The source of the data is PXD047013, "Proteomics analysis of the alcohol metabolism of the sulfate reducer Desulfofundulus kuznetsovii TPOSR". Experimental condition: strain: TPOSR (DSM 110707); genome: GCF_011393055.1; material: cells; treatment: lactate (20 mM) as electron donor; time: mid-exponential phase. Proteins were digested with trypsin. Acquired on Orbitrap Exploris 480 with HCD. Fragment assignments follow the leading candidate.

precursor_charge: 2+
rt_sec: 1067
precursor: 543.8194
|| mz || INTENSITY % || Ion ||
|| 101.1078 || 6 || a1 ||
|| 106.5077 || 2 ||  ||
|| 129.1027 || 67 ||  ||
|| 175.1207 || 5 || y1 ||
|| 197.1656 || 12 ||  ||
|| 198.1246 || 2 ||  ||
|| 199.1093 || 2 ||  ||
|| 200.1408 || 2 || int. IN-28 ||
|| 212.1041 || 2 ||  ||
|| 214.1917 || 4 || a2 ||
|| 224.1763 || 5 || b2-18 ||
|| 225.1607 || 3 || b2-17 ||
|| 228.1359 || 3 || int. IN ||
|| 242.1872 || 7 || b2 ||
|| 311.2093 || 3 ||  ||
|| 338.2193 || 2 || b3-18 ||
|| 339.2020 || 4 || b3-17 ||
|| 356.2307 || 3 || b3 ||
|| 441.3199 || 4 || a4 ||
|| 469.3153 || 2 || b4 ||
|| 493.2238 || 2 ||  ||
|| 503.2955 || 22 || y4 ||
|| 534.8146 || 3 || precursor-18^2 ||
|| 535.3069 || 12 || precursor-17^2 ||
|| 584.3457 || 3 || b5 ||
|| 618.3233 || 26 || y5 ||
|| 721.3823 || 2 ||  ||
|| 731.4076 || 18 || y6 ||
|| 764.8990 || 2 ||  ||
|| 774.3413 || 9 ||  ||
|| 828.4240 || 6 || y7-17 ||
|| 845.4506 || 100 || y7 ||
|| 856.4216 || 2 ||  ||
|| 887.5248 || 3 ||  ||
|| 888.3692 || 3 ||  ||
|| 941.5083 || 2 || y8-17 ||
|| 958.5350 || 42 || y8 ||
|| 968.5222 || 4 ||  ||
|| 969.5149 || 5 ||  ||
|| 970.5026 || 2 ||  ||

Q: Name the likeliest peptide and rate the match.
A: KINIDTNIR
Match confidence: almost certain, 99%

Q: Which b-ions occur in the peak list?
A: b2, b3, b4 and b5.

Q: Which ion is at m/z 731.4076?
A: The ion at m/z 731.4076 is y6, corresponding to the last 6 residues (IDTNIR), charge 1+.

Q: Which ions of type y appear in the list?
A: y1, y4, y5, y6, y7 and y8.